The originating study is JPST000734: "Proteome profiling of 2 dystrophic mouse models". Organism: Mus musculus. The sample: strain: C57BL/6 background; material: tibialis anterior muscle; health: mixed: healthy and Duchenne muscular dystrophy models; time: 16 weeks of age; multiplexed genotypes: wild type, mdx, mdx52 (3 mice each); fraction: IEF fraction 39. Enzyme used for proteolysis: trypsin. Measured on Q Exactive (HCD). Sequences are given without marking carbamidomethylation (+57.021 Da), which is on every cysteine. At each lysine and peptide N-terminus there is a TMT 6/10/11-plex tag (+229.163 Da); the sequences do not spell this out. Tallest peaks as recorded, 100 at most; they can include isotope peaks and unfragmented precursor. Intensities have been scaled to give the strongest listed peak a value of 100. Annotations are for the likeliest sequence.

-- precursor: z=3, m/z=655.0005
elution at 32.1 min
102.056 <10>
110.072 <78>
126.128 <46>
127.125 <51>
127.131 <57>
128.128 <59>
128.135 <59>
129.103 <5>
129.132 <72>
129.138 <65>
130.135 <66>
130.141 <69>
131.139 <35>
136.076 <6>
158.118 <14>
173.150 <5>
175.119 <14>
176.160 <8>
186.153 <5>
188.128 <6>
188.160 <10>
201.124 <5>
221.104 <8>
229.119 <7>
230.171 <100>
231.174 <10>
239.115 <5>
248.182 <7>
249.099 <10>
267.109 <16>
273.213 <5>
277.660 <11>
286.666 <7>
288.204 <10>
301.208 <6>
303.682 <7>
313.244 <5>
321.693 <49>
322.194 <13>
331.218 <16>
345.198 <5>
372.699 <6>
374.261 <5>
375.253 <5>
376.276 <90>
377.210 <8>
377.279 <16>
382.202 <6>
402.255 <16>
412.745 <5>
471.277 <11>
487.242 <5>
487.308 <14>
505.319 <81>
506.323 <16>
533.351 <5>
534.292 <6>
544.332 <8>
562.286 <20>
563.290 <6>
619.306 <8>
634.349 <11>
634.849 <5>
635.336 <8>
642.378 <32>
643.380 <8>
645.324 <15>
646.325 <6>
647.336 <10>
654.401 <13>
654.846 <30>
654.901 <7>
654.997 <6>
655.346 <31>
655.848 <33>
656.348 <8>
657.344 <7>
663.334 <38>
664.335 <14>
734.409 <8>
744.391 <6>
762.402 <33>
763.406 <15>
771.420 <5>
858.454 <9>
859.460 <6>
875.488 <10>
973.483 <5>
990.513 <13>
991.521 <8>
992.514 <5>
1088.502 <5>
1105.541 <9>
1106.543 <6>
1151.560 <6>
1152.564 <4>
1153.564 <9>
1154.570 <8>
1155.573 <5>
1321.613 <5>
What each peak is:
102.06: imm(E)
110.07: imm(H)
126.13: reporter
127.13: reporter
127.13: reporter
128.13: reporter
128.14: reporter
129.13: reporter
129.14: reporter
130.14: reporter
130.14: reporter
131.14: reporter
201.12: TV internal
229.12: LD internal
230.17: tag ion
231.17: tag ion M+1
239.12: EH-CO internal
249.10: EH-H2O internal
267.11: EH internal
321.69: y3++
322.19: y3++ M+1
331.22: b1+
374.26: a2+
376.28: y1+
377.21: y4-H2O++
377.28: y1+ M+1
402.26: b2+
487.24: y6++
487.31: y2-H2O+
505.32: y2+
506.32: y2+ M+1
534.29: a3+
562.29: b3+
563.29: b3+ M+1
635.34: a4+
642.38: y3+
643.38: y3+ M+1
645.32: b4-H2O+
646.33: b4-H2O+ M+1
655.00: precursor+++
663.33: b4+
664.34: b4+ M+1
734.41: a5+
744.39: b5-H2O+
762.40: b5+
763.41: b5+ M+1
771.42: y4+
858.45: y5+
859.46: y5+ M+1
875.49: b6+
973.48: y6+
990.51: b7+
991.52: b7+ M+1
1088.50: y7+
1105.54: b8+
1106.54: b8+ M+1
1321.61: b10+
Best match: TACTVLDDSEHEK (0.99)
Modifications: only the fixed ones
Elemental formula: C76[13C]8H137N19[15N]2O30S
Calculated monoisotopic mass: 1961.9770 Da
Error: +1.4 ppm
Explained intensity: 79%
Bond coverage: 12 of 12
Observed mass: 1961.980 Da